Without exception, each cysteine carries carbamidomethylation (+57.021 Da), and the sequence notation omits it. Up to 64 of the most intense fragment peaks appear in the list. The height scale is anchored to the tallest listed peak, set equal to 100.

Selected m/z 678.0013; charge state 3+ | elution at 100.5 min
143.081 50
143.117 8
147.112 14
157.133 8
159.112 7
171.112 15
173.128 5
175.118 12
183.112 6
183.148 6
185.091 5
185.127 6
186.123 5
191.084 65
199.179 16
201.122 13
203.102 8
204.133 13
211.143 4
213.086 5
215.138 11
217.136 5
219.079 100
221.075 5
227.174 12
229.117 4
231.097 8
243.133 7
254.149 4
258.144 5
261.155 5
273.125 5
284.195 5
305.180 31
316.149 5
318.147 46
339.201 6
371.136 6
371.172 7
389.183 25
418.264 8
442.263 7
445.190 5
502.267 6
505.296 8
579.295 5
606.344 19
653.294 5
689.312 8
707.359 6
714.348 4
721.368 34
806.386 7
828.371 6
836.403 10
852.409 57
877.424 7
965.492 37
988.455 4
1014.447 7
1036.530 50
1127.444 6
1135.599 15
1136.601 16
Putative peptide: LESDIMPLQQANSELSEK
Confidence in the match: probable
Runners-up: none close
Precursor error: -0.5 ppm | Explained intensity: 7% | Bond coverage: 6 of 17 | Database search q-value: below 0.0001 | Protein: Nucleoprotein TPR (TPR, A0A671WMD6) | Position in protein: 1260-1277 | Observed mass: 2030.982 Da
Fragment annotation: 147.112 y1, 806.386 y7, 877.424 y8, 243.133 b2, 445.190 b4, 689.312 b6, 258.144 y2-H2O, 988.455 y9-NH3, 215.138 a2
Likely interfering peptide: SMVALMDTSITGK, charge 2, m/z 677.34; its peaks: 204.133 y2, 219.079 b2, 305.180 y3, 318.147 b3, 389.183 b4, 418.264 y4, 502.267 b5, 505.296 y5, 606.344 y6, 721.368 y7, 852.409 y8, 965.492 y9, 1036.530 y10, 1135.599 y11

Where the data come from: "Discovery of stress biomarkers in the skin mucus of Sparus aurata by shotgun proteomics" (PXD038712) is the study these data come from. The sample was prepared from Sparus aurata. Recorded for this sample: material: skin mucus; treatment: hypoxia. The protease used was trypsin. The mass spectrometer used for acquisition was Q Exactive.